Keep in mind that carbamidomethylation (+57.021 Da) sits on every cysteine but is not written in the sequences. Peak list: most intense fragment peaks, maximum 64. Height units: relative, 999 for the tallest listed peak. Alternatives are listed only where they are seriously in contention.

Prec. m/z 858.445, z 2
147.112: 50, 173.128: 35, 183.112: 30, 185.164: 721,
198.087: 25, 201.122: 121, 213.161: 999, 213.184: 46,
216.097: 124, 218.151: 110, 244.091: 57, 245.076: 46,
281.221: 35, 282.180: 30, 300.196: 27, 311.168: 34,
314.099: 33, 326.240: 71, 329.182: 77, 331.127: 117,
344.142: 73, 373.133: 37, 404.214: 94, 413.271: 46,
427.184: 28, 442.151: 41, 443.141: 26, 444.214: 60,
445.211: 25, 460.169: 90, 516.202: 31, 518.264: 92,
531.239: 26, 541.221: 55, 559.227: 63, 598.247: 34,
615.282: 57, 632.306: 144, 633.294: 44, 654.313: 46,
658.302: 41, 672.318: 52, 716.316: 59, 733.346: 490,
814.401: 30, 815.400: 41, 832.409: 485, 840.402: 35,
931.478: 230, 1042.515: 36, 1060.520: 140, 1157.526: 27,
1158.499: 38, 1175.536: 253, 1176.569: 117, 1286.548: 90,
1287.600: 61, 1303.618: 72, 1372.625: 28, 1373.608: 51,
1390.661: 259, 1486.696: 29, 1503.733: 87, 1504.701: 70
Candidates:
- IVISQDEVVTNNGEAK (confidence 0.99)
PTMs: none
Chemical formula: C72H122N20O28
Backbone bonds with an ion: 13 of 15
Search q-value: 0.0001
Measured neutral mass: 1714.875 Da
Residues the ladder does not order: I1-V2, G13-E14
Ions assigned:
- y1, 147.112
- a2, 185.164
- internal SQ-H2O, 198.087
- y2-NH3, 201.122
- b2, 213.161
- internal SQ, 216.097
- y2, 218.151
- internal QD, 244.091
- internal DE, 245.076
- b3, 326.240
- y3-H2O, 329.182
- internal SQD, 331.127
- internal DEV, 344.142
- internal QDE, 373.133
- y4, 404.214
- b4, 413.271
- internal SQDE, 460.169
- y5, 518.264
- y6-NH3, 615.282
- y6, 632.306
- y7-NH3, 716.316
- y7, 733.346
- y8-H2O, 814.401
- y8-NH3, 815.400
- y8, 832.409
- y9, 931.478
- y10-H2O, 1042.515
- y10, 1060.520
- y11-H2O, 1157.526
- y11, 1175.536
- y12, 1303.618
- y13-H2O, 1372.625
- y13-NH3, 1373.608
- y13, 1390.661
- y14-NH3, 1486.696
- y14, 1503.733

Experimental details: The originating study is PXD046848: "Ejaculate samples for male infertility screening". The sample was prepared from Homo sapiens. Experimental condition: material: seminal plasma; clinical group: healthy normozoospermic fertile. Proteins were digested with trypsin. Measured on Q Exactive HF.